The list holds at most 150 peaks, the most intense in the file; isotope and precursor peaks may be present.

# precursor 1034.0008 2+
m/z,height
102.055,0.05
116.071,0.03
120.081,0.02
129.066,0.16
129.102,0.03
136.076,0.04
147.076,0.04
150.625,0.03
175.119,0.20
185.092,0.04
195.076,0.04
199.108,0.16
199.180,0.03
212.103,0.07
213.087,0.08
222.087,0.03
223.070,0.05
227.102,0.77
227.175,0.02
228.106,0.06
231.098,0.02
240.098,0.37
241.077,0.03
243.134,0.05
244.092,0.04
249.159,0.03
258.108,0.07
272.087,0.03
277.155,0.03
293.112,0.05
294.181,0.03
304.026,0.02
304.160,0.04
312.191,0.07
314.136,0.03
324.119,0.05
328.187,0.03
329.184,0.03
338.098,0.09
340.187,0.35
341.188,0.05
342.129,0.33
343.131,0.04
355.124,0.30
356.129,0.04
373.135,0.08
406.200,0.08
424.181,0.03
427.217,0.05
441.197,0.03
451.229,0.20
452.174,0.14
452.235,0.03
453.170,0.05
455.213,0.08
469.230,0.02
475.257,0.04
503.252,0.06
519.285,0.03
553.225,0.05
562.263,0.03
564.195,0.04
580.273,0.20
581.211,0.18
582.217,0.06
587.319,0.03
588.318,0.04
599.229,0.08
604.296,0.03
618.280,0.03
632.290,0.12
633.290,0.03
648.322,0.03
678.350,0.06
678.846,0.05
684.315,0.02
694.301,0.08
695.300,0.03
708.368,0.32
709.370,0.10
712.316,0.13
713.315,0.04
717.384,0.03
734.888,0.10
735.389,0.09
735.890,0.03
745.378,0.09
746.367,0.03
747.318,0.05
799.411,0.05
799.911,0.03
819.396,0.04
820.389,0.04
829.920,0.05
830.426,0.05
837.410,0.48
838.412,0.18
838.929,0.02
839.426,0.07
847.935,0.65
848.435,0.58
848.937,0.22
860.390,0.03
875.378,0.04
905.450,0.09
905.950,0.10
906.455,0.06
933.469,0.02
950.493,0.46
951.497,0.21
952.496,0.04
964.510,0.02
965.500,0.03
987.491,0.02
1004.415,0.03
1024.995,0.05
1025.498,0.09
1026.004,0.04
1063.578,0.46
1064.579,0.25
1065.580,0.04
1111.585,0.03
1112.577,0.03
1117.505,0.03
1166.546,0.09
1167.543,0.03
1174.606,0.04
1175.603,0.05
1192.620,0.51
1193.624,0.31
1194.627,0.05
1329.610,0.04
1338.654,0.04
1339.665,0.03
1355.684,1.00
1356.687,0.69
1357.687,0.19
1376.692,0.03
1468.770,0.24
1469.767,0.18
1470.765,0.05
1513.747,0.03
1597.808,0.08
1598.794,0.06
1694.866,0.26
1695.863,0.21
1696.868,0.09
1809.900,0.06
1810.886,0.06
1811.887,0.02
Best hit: EQDPEIYELIEKEFER (prob. 99%)
Chemical formula: C92H139N21O33
Calculated monoisotopic mass: 2065.9844 Da
Mass error: +1.3 ppm
Explained intensity: 86%
Taxon: Helicobacter cinaedi
Precursor neutral mass: 2065.987 Da
Assigned peaks: 1355.684 y_10, 227.102 int PE, 1356.687 y_10 isotope, 847.935 y_13^2+, 848.435 y_13^2+ isotope, 1192.620 y_9, 837.410 y_6, 950.493 y_7, 1063.578 y_8, 240.098 b_2-H2O, 340.187 int PEI, 342.129 int DPE, 708.368 y_5, 1193.624 y_9 isotope, 355.124 b_3-H2O, 1694.866 y_13, 1064.579 y_8 isotope, 1468.770 y_11, 848.937 y_13^2+ 2nd isotope, 1695.863 y_13 isotope, 951.497 y_7 isotope, 451.229 y_3, 580.273 y_4, 175.119 y_1, 1357.687 y_10 2nd isotope, 1469.767 y_11 isotope, 838.412 y_6 isotope, 199.108 int PE-CO, 452.174 b_4-H2O, 712.316 b_6, 632.290 int PEIYE, 734.888 y_11^2+, 709.370 y_5 isotope, 905.950 y_14^2+ isotope, 735.389 y_11^2+ isotope, 1025.498 parent-H2O^2+ isotope, 745.378 int PEIYEL, 905.450 y_14^2+, 1696.868 y_13 2nd isotope, 213.087 int DP, 1597.808 y_12, 694.301 b_6-H2O, 373.135 b_3, 599.229 b_5, 455.213 int DPEI, 406.200 int EIY, 839.426 y_13-NH3^2+, 258.108 b_2, 228.106 int PE isotope, 1809.900 y_14, 678.350 y_10^2+, 503.252 int PEIY, 906.455 y_14^2+ 2nd isotope, 678.846 y_10^2+ isotope, 1194.627 y_9 2nd isotope, 1024.995 parent-H2O^2+, 324.119 int DPE-H2O, 102.055 a_1, 799.411 y_12^2+, 293.112 int YE, 1470.765 y_11 2nd isotope, 1175.603 y_9-NH3, 243.134 int EI, 341.188 int PEI isotope, 713.315 b_6 isotope, 1026.004 parent-H2O^2+ 2nd isotope, 952.496 y_7 2nd isotope, 875.378 b_7, 1174.606 y_9-H2O, 304.160 y_2, 819.396 y_6-H2O, 1338.654 y_10-NH3, 356.129 b_3-H2O isotope, 244.092 int QD, 343.131 int DPE isotope, 136.076 immonium Y, 185.092 int DP-CO, 1065.580 y_8 2nd isotope, 277.155 int IY, 633.290 int PEIYE isotope, 519.285 int IYEL, 1004.415 b_8, 249.159 int IY-CO, 452.235 y_3 isotope, 695.300 b_6-H2O isotope, 1117.505 b_9, 199.180 int LI-CO, 799.911 y_12^2+ isotope, 735.890 y_11^2+ 2nd isotope, 1339.665 y_10-NH3 isotope, 562.263 y_4-H2O, 838.929 y_13-H2O^2+, 933.469 y_7-NH3, 120.081 immonium F, 227.175 int LI, 684.315 a_6

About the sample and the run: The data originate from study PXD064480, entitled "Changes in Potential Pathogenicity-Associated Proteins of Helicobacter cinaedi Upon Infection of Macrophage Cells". Species sampled: Helicobacter cinaedi CCUG 18818 = ATCC BAA-847. Sample details: strain: ATCC BAA-847. The sample was digested using trypsin. These spectra were measured on Q Exactive HF.